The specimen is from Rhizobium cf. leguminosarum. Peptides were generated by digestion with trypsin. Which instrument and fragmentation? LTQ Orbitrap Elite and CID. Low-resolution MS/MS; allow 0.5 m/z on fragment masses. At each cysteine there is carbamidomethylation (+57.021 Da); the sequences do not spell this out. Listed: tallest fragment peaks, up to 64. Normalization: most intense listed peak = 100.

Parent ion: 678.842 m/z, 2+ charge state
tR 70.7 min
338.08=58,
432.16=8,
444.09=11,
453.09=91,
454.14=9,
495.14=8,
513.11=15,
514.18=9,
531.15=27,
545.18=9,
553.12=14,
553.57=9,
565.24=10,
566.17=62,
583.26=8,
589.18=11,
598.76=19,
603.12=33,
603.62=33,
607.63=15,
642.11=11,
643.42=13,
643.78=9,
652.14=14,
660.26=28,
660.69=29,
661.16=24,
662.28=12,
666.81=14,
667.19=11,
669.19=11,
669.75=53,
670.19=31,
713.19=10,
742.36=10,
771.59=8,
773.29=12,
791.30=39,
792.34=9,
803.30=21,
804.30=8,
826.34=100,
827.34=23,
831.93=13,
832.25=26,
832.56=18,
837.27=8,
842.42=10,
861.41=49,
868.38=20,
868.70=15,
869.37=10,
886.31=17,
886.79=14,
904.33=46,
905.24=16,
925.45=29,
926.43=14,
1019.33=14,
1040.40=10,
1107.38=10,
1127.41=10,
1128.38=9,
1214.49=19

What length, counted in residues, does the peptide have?
12 residues.

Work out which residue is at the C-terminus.
R (arginine).

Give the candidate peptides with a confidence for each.
- AASSDVFLIDYR (confidence 99%)

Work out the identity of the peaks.
338.08 (y2) | 453.09 (y3) | 566.17 (y4) | 826.34 (y6) | 925.45 (y7) | 1040.40 (y8) | 1127.41 (y9) | 1214.49 (y10) | 643.42 (y11++) | 432.16 (b5) | 531.15 (b6) | 791.30 (b8) | 904.33 (b9) | 1019.33 (b10) | 513.11 (b6-H2O) | 660.26 (b7-H2O) | 773.29 (b8-H2O) | 886.31 (b9-H2O) | 669.75 (precursor-H2O++) | 454.14 (y3 isotope) | 792.34 (b8 isotope) | 827.34 (y6 isotope) | 905.24 (b9 isotope) | 926.43 (y7 isotope) | 1128.38 (y9 isotope)